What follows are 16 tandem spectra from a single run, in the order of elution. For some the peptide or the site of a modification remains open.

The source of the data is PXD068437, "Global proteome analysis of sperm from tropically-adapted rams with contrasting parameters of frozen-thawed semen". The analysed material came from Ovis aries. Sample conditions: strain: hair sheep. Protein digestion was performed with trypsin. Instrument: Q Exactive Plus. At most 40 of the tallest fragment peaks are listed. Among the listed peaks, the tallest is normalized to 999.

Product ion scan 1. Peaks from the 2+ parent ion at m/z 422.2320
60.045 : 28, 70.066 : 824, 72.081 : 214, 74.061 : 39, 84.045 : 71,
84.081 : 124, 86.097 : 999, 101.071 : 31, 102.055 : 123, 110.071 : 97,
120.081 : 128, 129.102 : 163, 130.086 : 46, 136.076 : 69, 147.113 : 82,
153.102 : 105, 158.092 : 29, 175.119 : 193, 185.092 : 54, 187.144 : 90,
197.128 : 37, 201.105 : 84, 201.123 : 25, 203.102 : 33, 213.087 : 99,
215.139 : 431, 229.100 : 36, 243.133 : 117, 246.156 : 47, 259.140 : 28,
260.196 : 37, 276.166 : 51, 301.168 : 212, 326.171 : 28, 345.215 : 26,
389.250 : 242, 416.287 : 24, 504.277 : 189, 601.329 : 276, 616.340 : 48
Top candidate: LEPDLTR (prob. 0.98)
Modifications: none; Calculated mass: 842.4498 Da; Stretches of unproven order: L1-E2
Fragment matches: [(86.097, "immonium L/I"), (70.066, "immonium P"), (215.139, "a2"), (601.329, "y5"), (389.250, "y3"), (301.168, "y5(2+)"), (175.119, "y1"), (504.277, "y4"), (102.055, "immonium E"), (243.133, "b2"), (213.087, "PD internal"), (84.045, "immonium E-H2O"), (185.092, "PD-CO internal"), (276.166, "y2"), (74.061, "immonium T"), (158.092, "y1-NH3"), (259.140, "y2-NH3"), (326.171, "PDL internal")]

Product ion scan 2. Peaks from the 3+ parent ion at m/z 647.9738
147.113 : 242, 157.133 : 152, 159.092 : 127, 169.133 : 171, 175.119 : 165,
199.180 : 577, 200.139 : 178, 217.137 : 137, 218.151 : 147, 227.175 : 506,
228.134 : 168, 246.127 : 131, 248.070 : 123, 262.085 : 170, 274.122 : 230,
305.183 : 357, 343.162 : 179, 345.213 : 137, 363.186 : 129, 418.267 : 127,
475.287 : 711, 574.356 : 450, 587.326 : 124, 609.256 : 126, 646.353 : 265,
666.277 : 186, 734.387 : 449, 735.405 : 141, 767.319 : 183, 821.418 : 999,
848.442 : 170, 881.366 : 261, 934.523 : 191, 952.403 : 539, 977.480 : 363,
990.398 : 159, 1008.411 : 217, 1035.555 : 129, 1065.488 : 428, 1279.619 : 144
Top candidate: LC(cam)TC(cam)KDETLSC(cam)VGLSAK (prob. 0.99)
Modifications: carbamidomethylation on C2, carbamidomethylation on C4 and carbamidomethylation on C11; Calculated mass: 1940.9006 Da; Stretches of unproven order: L1-C2, T3-K5, D6-E7
Fragment matches: [(821.418, "y8"), (475.287, "y5"), (574.356, "y6"), (734.387, "y7"), (305.183, "y3"), (147.113, "y1"), (274.122, "b2"), (1008.411, "b8"), (200.139, "y2-H2O"), (262.085, "C(cam)T internal"), (990.398, "b8-H2O"), (218.151, "y2"), (1279.619, "y12"), (246.127, "a2"), (1035.555, "y10"), (418.267, "y4"), (248.070, "SC(cam) internal")]

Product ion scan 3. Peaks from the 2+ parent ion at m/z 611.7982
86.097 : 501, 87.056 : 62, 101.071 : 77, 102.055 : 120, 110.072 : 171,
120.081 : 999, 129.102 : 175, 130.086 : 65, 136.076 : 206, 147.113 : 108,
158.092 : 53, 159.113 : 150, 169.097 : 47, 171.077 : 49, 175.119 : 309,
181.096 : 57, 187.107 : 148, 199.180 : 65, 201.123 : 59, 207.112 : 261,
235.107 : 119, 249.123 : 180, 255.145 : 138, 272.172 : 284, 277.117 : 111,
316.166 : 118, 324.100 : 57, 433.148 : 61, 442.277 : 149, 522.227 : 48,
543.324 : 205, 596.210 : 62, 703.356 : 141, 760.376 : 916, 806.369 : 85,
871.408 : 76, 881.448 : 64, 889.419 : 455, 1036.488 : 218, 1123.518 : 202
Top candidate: VSFEGC(cam)TGLPR (prob. 0.99)
Modifications: carbamidomethylation on C6; Calculated mass: 1221.5812 Da; Organism: Ovis aries; Stretches of unproven order: G8-L9
Fragment matches: [(120.081, "immonium F"), (760.376, "y7"), (86.097, "immonium L/I"), (889.419, "y8"), (175.119, "y1"), (272.172, "y2"), (207.112, "SF-CO internal"), (1036.488, "y9"), (543.324, "y5"), (1123.518, "y10"), (249.123, "FE-CO internal"), (159.113, "a2"), (442.277, "y4"), (187.107, "b2"), (703.356, "y6"), (255.145, "y2-NH3"), (102.055, "immonium E"), (235.107, "SF internal"), (316.166, "b3-H2O"), (277.117, "FE internal"), (871.408, "y8-H2O"), (158.092, "y1-NH3"), (169.097, "b2-H2O")]

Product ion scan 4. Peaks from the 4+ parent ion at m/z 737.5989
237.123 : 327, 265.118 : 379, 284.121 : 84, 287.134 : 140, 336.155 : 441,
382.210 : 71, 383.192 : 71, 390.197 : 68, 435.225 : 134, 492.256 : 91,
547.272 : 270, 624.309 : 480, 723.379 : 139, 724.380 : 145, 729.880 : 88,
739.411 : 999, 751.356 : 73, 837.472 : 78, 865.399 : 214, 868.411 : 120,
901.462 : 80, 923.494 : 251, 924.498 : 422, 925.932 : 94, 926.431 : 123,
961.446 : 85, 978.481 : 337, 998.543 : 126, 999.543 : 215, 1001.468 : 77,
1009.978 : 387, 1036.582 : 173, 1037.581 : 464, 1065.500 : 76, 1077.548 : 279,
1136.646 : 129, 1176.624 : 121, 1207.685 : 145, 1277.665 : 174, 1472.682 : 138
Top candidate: TANIDQGTQPADFLC(cam)EREPEKPESSK (prob. 0.90)
Modifications: carbamidomethylation on C15; Calculated mass: 2946.3665 Da; Organism: Ovis aries; Stretches of unproven order: T1-N3, I4-Q9, F13-L14, C15-E18, P19-K21, P22-K26
Fragment matches: [(1009.978, "y17(2+)"), (547.272, "y5"), (287.134, "b3"), (1472.682, "b14"), (926.431, "y15(2+) isotope"), (868.411, "y14(2+)"), (925.932, "y15(2+)"), (961.446, "y16(2+)"), (901.462, "y8"), (1001.468, "y17-NH3(2+)"), (1065.500, "y18-NH3(2+)"), (382.210, "b4-H2O"), (383.192, "b4-NH3")]

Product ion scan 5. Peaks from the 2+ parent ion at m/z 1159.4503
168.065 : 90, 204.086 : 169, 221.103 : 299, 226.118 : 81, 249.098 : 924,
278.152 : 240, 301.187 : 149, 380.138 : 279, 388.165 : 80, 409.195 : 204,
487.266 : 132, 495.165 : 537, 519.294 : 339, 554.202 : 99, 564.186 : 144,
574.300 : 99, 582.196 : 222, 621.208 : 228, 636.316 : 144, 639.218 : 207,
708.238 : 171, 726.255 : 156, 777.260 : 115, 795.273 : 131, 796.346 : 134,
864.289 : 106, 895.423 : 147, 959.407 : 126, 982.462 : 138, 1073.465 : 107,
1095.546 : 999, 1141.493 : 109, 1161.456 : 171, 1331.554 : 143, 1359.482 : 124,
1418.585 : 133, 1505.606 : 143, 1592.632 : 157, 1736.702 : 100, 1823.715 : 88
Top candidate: (pyro)-QHMDSGSSSSGNSNYC(cam)NLMMK (prob. 0.99)
Modifications: cyclisation to pyroglutamate on the N-terminus and carbamidomethylation on C16; Calculated mass: 2316.8868 Da; Stretches of unproven order: Q1-H2, G11-S13, N17-L18, M20-K21
Fragment matches: [(249.098, "b2"), (495.165, "b4"), (221.103, "a2"), (380.138, "b3"), (278.152, "y2"), (621.208, "b6-H2O"), (582.196, "b5"), (639.218, "b6"), (409.195, "y3"), (708.238, "b7-H2O"), (1592.632, "y14"), (726.255, "b7"), (636.316, "y5"), (564.186, "b5-H2O"), (1505.606, "y13"), (1331.554, "y11"), (796.346, "y6"), (1418.585, "y12"), (795.273, "b8-H2O"), (959.407, "y7"), (1359.482, "b14"), (1073.465, "y8"), (1736.702, "y16"), (554.202, "a5"), (1823.715, "y17"), (388.165, "C(cam)NL internal")]

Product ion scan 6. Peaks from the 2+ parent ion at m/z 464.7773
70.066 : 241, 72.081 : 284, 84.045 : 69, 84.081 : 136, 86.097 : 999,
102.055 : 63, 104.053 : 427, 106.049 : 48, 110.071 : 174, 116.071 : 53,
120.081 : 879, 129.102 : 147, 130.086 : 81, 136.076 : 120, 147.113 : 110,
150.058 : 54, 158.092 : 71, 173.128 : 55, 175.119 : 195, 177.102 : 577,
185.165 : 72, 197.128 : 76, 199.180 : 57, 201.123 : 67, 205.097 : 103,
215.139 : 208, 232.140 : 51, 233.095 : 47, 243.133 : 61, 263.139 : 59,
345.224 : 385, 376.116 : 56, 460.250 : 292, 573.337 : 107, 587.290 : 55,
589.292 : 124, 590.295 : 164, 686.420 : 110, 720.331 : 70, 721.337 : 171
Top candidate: EILLDVAR (prob. 0.99)
Modifications: none; Calculated mass: 927.5389 Da; Stretches of unproven order: E1-I2, V6-A7
Fragment matches: [(86.097, "immonium L/I"), (345.224, "y3"), (460.250, "y4"), (72.081, "immonium V"), (215.139, "a2"), (175.119, "y1"), (686.420, "y6"), (573.337, "y5"), (158.092, "y1-NH3"), (84.045, "immonium E-H2O"), (102.055, "a1"), (243.133, "b2")]

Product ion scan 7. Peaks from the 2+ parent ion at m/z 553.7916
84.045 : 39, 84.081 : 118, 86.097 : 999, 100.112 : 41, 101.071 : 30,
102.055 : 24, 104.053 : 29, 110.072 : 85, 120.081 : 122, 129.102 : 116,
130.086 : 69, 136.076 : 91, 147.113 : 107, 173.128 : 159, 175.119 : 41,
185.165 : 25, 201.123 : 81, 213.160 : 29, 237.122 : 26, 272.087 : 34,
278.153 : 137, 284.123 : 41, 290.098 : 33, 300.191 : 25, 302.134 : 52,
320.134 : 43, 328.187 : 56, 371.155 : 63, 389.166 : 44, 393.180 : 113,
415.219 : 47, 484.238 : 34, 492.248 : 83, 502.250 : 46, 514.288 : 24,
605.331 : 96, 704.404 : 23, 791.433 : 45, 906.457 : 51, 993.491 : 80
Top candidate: ISDSVLVDMK (prob. 0.99)
Modifications: none; Calculated mass: 1105.5689 Da; Organism: Ovis aries; Stretches of unproven order: none
Fragment matches: [(86.097, "immonium L/I"), (173.128, "a2"), (278.153, "y2"), (84.081, "immonium K-NH3"), (129.102, "y1-H2O"), (393.180, "y3"), (147.113, "y1"), (605.331, "y5"), (492.248, "y4"), (201.123, "b2"), (993.491, "y9"), (130.086, "y1-NH3"), (328.187, "LVD internal"), (302.134, "DSV internal"), (906.457, "y8"), (415.219, "DSVL internal"), (502.250, "b5"), (791.433, "y7"), (389.166, "SDSV internal"), (284.123, "DSV-H2O internal"), (272.087, "SDS-H2O internal"), (484.238, "b5-H2O"), (290.098, "SDS internal"), (213.160, "VL internal"), (104.053, "immonium M"), (185.165, "VL-CO internal"), (300.191, "SVL internal"), (704.404, "y6")]

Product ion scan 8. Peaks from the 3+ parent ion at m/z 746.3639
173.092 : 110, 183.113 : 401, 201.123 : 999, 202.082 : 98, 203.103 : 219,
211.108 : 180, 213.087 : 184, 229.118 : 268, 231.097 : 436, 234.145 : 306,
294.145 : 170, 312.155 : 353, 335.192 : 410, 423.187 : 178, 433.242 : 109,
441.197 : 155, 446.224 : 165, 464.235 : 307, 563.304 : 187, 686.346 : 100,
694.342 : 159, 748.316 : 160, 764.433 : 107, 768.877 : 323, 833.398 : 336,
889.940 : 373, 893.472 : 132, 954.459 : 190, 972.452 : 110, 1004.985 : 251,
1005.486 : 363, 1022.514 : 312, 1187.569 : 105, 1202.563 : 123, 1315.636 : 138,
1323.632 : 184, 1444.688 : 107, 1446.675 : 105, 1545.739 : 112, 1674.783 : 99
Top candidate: EVTELEGRPFGAEQMVETSK (prob. 0.99)
Modifications: none; Calculated mass: 2236.0682 Da; Organism: Ovis aries; Stretches of unproven order: E1-V2, G7-R8, P9-Q14, S19-K20
Fragment matches: [(201.123, "a2"), (231.097, "TE internal"), (335.192, "y3"), (889.940, "y16(2+)"), (1005.486, "y18(2+) isotope"), (312.155, "b3-H2O"), (833.398, "y15(2+)"), (768.877, "y14(2+)"), (464.235, "y4"), (234.145, "y2"), (229.118, "b2"), (1004.985, "y18(2+)"), (203.103, "TE-CO internal"), (954.459, "y17(2+)"), (563.304, "y5"), (213.087, "TE-H2O internal"), (1323.632, "y12"), (211.108, "b2-H2O"), (446.224, "y4-H2O"), (694.342, "y6"), (441.197, "b4-H2O"), (1674.783, "b15")]

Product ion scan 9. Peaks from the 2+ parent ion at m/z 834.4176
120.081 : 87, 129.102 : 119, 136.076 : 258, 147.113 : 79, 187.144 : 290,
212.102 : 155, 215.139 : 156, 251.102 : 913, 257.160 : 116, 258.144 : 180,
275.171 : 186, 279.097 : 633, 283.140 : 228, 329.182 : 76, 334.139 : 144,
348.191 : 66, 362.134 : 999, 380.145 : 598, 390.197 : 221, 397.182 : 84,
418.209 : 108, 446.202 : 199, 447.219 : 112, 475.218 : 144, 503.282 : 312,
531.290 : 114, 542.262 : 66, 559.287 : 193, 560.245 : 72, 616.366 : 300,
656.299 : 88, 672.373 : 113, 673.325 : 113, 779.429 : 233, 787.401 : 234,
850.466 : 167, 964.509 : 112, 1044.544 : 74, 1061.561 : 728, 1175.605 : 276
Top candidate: DYTINPNAYLLDQK (prob. 0.99)
Modifications: none; Calculated mass: 1666.8203 Da; Organism: Ovis aries; Stretches of unproven order: D1-Y2
Fragment matches: [(362.134, "b3-H2O"), (251.102, "a2"), (1061.561, "y9"), (279.097, "b2"), (380.145, "b3"), (503.282, "y4"), (616.366, "y5"), (187.144, "TI-CO internal"), (1175.605, "y10"), (136.076, "immonium Y"), (779.429, "y6"), (283.140, "PNA internal"), (390.197, "y3"), (446.202, "PNAY internal"), (559.287, "PNAYL internal"), (275.171, "y2"), (258.144, "y2-NH3"), (850.466, "y7"), (215.139, "TI internal"), (212.102, "NP internal"), (475.218, "b4-H2O"), (129.102, "y1-H2O"), (257.160, "y2-H2O"), (531.290, "y9(2+)"), (672.373, "PNAYLL internal"), (964.509, "y8"), (397.182, "NPNA internal"), (147.113, "y1"), (329.182, "TIN internal"), (1044.544, "y9-NH3"), (348.191, "AYL internal")]

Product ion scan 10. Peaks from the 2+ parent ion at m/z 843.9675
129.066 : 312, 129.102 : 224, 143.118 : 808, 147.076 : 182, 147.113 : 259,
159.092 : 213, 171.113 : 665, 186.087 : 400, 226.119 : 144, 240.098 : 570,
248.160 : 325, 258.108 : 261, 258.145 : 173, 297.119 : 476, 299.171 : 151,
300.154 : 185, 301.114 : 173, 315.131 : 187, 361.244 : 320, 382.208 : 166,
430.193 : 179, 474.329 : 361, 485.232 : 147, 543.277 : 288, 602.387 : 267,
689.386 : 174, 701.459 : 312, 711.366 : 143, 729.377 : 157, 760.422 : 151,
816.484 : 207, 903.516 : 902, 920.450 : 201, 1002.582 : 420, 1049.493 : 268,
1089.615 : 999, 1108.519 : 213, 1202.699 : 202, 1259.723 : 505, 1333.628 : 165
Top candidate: AVEQGLSVSDVQLLTK (prob. 0.99)
Modifications: none; Calculated mass: 1685.9200 Da; Stretches of unproven order: A1-V2
Fragment matches: [(1089.615, "y10"), (903.516, "y8"), (143.118, "a2"), (171.113, "b2"), (240.098, "EQ-H2O internal"), (1259.723, "y12"), (297.119, "EQG-H2O internal"), (1002.582, "y9"), (186.087, "QG internal"), (474.329, "y4"), (248.160, "y2"), (361.244, "y3"), (701.459, "y6"), (602.387, "y5"), (258.108, "EQ internal"), (147.113, "y1"), (129.102, "y1-H2O"), (816.484, "y7"), (1202.699, "y11"), (315.131, "EQG internal"), (300.154, "b3"), (430.193, "SDVQ internal"), (258.145, "GLS internal"), (299.171, "QGL internal"), (485.232, "b5")]

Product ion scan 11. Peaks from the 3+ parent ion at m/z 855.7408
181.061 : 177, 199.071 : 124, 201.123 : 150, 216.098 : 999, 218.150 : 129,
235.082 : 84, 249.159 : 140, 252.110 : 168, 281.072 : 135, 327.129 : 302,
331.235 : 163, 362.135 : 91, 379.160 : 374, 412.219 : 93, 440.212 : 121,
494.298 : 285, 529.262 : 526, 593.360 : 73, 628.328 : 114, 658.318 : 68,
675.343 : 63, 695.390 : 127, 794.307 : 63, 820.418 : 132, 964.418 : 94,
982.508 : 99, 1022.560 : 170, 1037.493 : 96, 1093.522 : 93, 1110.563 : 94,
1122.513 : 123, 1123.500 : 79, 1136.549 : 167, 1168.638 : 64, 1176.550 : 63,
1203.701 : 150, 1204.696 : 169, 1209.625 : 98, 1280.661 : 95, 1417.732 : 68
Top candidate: SQYISFDGSYHAVQGAC(cam)TYVLAK (prob. 0.98)
Modifications: carbamidomethylation on C17; Calculated mass: 2564.2006 Da; Stretches of unproven order: S1-Q2, S5-Y10, G15-T18, Y19-V20, A22-K23
Fragment matches: [(216.098, "b2"), (379.160, "b3"), (331.235, "y3"), (201.123, "y2-NH3"), (218.150, "y2"), (199.071, "b2-NH3"), (982.508, "y9"), (1209.625, "y11"), (1037.493, "y19(2+)"), (1280.661, "y12"), (1110.563, "y10"), (1093.522, "y10-NH3"), (362.135, "b3-NH3"), (593.360, "y5"), (1417.732, "y13")]

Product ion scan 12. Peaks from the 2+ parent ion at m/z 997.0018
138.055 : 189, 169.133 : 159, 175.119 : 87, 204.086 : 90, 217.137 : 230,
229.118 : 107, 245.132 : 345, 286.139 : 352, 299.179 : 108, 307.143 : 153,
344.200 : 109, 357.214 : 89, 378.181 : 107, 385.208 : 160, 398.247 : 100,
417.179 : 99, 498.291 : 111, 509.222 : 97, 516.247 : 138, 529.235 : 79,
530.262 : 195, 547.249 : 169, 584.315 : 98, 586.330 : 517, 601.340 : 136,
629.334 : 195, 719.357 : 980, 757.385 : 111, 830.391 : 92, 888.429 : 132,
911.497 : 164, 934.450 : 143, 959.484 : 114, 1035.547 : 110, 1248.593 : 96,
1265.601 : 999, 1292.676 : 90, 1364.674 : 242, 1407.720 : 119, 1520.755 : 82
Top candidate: LMVEGVVPSFSQPLMAC(cam)K (prob. 0.99)
Modifications: carbamidomethylation on C17; Calculated mass: 1991.9883 Da; Organism: Ovis aries; Stretches of unproven order: L1-M2, P8-F10, S11-Q12, P13-L14, C17-K18
Fragment matches: [(1265.601, "y11"), (719.357, "y6"), (286.139, "VEG internal"), (245.132, "b2"), (1364.674, "y12"), (217.137, "a2"), (629.334, "b6"), (530.262, "b5"), (547.249, "PSFSQ internal"), (385.208, "VEGV internal"), (307.143, "y2"), (934.450, "y8"), (601.340, "a6"), (344.200, "b3"), (378.181, "y3"), (229.118, "VE internal"), (417.179, "MVEG internal"), (509.222, "y4"), (830.391, "y7-NH3"), (1520.755, "y14")]

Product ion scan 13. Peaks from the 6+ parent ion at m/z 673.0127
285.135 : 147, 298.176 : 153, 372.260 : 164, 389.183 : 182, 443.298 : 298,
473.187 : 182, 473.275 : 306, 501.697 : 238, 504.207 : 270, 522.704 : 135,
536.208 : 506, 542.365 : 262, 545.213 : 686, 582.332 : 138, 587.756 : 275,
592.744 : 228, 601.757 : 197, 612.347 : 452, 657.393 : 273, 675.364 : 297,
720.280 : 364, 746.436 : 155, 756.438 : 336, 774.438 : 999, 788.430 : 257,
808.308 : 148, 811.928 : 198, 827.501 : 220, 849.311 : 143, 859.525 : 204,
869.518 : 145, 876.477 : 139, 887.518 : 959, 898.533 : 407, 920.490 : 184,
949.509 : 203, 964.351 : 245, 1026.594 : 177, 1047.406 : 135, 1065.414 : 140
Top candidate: KIVSTTSGIPQYDTDEDTAIFKMWAAHQAAVDVAKPK (prob. 0.90)
Modifications: none; Calculated mass: 4032.0303 Da; Stretches of unproven order: K1-G8, P10-I20, F21-K22, M23-A26, A30-V31, K35-K37
Fragment matches: [(774.438, "b8"), (887.518, "b9"), (898.533, "y9"), (720.280, "PQYDTD internal"), (443.298, "y4"), (657.393, "y6"), (504.207, "PQYD internal"), (542.365, "y5"), (827.501, "y8"), (859.525, "a9"), (949.509, "y17(2+)"), (811.928, "y15(2+)"), (389.183, "PQY internal"), (1026.594, "y10"), (372.260, "y3"), (746.436, "a8"), (869.518, "b9-H2O"), (582.332, "y11(2+)")]

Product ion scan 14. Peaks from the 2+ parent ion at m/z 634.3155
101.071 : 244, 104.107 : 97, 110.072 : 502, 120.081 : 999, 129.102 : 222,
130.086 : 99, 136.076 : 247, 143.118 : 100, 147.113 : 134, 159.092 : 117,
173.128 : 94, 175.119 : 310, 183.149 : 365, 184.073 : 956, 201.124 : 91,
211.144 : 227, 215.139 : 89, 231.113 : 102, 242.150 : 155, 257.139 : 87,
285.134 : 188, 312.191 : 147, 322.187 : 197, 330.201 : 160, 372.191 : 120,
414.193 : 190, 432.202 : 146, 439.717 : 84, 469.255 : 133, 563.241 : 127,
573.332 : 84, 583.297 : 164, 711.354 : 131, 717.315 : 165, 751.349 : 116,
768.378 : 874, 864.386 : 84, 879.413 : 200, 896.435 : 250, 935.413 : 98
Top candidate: (pyro)-QFLQGQNFFR (prob. 0.99)
Modifications: cyclisation to pyroglutamate on the N-terminus; Calculated mass: 1266.6146 Da; Organism: Ovis aries; Stretches of unproven order: Q1-L3
Fragment matches: [(120.081, "immonium F"), (768.378, "y6"), (175.119, "y1"), (896.435, "y7"), (101.071, "immonium Q"), (879.413, "y7-NH3"), (322.187, "y2"), (583.297, "y4"), (242.150, "LQ internal"), (469.255, "y3"), (711.354, "y5"), (372.191, "b3"), (751.349, "y6-NH3"), (231.113, "a2")]

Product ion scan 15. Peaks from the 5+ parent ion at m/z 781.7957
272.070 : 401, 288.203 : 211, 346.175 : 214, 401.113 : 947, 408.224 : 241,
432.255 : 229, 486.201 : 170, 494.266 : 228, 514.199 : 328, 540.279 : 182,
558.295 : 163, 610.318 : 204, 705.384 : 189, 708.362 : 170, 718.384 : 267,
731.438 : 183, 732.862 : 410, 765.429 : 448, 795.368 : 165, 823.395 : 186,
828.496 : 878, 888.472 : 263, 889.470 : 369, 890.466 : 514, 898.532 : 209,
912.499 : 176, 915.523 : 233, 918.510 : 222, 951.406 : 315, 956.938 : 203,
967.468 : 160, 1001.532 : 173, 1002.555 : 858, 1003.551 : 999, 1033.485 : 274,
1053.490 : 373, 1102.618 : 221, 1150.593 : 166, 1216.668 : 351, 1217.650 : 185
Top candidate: IVSTTSGIPQYDTDEDTAIFKMWAAHQAAVDVAKPK (prob. 0.60)
Fragment matches: [(1216.668, "y12-H2O"), (898.532, "y9"), (1217.650, "y12-NH3")]

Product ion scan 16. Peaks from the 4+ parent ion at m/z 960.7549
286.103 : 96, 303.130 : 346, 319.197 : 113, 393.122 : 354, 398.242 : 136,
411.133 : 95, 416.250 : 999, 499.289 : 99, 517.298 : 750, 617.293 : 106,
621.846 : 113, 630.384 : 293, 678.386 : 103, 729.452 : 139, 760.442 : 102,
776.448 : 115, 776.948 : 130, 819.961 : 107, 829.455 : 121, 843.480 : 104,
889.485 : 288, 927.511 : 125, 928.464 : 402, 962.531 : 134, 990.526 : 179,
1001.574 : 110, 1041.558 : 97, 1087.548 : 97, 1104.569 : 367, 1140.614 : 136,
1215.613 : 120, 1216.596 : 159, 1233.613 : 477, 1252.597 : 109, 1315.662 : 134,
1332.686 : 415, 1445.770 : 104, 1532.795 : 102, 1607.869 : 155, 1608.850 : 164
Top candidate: SQSPGSLLQLPHVEALLTLC(cam)YSIVENTC(cam)VITPTAK (prob. 0.90)
Modifications: carbamidomethylation on C20 and carbamidomethylation on C28; Calculated mass: 3838.9849 Da; Stretches of unproven order: S1-S3, P4-L16, L17-Y21, T33-K35
Fragment matches: [(416.250, "y4"), (517.298, "y5"), (1233.613, "y11"), (1332.686, "y12"), (1104.569, "y10"), (393.122, "C(cam)YS-H2O internal"), (303.130, "b3"), (630.384, "y6"), (889.485, "y8"), (990.526, "y9"), (1216.596, "y11-NH3"), (729.452, "y7"), (398.242, "y4-H2O"), (1315.662, "y12-NH3"), (927.511, "b18-H2O(2+)"), (829.455, "b16(2+)"), (1215.613, "y11-H2O"), (319.197, "y3"), (1445.770, "y13"), (1532.795, "y14"), (499.289, "y5-H2O"), (1087.548, "y10-NH3"), (286.103, "b3-NH3"), (411.133, "C(cam)YS internal")]